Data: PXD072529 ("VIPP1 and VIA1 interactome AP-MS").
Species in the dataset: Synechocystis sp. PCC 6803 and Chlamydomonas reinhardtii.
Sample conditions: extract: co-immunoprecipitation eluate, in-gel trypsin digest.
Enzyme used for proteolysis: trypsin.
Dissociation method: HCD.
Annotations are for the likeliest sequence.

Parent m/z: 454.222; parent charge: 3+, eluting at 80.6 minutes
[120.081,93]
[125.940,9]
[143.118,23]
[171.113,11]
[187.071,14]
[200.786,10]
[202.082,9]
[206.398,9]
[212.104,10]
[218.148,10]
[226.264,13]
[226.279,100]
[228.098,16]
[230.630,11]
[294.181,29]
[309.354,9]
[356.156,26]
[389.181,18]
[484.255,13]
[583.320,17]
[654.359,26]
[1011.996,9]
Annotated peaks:
imm(F) 120.081
y2 294.181
y5 654.359
b4-H2O 356.156
internal-AV-CO 143.118
y4 583.320
b3-H2O 228.098
internal-GE 187.071
y3 484.255
internal-AV 171.113
Top hit: SGTQFGEAVW[Trp->Kynurenin]FK (prob. 0.40)
Measured neutral mass: 1359.644 Da